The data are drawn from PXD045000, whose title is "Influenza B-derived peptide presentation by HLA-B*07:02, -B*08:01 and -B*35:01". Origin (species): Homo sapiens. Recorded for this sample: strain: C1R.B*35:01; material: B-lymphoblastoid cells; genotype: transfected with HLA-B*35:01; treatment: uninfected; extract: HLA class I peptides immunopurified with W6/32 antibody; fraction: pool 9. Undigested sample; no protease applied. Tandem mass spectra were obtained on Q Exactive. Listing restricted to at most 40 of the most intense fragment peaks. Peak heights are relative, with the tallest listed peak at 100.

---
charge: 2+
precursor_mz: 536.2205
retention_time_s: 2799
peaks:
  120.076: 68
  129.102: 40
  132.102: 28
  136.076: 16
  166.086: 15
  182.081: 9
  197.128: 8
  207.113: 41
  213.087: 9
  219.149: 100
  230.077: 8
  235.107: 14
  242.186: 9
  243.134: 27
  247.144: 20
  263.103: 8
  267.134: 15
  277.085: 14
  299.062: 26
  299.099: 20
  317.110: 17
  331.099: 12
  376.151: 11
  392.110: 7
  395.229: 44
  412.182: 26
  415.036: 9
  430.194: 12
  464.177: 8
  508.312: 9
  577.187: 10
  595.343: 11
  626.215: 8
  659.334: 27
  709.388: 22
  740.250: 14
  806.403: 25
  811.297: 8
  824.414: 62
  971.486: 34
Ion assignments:
132.102: y1 +L
235.107: b2 +SF
626.215: b5 +DEM[+15.9949]
740.250: b6 +N
811.297: b7 +A
243.134: y2-H2O
207.113: a2
First choice: SFDEM[+15.9949]NAEL - 99%
Chemical formula: C44H66N10O19S
Calculated monoisotopic mass: 1070.4226 Da
Error: +3.5 ppm
Matched intensity: 16%
Bond coverage: 5 of 8
Species: Homo sapiens
Stretches of unproven order: S1-F2, D3-M5
Probably co-isolated: VFDNSIKTF [z=2] - y1 166.086, b2 247.144, y2 267.134, y3 395.229, y4 508.312, y5 595.343, y6 709.388, y7 824.414, y8 971.486